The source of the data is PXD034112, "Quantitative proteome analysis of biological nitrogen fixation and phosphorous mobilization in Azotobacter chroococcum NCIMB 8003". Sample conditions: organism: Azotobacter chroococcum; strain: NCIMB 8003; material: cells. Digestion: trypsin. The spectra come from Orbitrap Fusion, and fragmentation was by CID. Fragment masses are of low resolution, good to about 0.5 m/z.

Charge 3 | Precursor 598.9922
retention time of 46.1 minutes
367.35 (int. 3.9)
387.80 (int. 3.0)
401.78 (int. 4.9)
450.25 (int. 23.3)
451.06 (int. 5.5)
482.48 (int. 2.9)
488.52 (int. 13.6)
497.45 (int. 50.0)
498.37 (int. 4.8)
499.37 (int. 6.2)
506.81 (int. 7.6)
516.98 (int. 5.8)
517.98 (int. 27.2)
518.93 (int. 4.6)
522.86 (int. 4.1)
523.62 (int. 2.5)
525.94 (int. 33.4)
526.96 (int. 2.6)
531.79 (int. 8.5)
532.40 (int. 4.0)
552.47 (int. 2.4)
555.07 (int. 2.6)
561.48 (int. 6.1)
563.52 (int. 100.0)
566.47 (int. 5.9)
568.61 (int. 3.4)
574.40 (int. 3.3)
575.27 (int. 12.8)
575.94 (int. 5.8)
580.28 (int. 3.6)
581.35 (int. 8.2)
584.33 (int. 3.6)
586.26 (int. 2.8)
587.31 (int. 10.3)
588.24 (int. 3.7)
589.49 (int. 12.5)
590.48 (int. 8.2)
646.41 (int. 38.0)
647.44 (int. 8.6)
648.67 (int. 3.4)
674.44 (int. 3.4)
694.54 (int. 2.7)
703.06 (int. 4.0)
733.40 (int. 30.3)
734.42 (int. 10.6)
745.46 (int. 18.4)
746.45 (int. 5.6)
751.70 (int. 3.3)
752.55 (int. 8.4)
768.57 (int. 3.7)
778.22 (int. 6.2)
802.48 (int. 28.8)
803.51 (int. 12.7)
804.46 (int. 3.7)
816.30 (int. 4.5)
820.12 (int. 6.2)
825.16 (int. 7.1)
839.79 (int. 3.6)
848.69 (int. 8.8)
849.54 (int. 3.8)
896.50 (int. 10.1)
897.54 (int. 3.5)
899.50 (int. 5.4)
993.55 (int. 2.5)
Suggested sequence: VGDKVVFGPYSGNNTIK
Confidence in the match: 99%
Modified residues: none
Precursor mass error: +13.1 ppm
Share of listed intensity explained: 55%
Backbone bonds with an ion: 10 of 16
Measured neutral mass: 1793.955 Da
Explained peaks:
- y5, 589.49
- y6, 646.41
- y7, 733.40
- y8, 896.50
- y9, 993.55
- y9++, 497.45
- y10++, 525.94
- y15++, 820.12
- y16++, 848.69
- b5, 499.37
- b7, 745.46
- b8, 802.48
- b8++, 401.78
- b9, 899.50
- b9++, 450.25
- b10++, 531.79
- b11++, 575.27
- b15++, 768.57
- y9-H2O++, 488.52
- b6-NH3, 581.35
- y6 13C, 647.44
- y7 13C, 734.42
- b7 13C, 746.45
- b8 13C, 803.51
- y8 13C, 897.54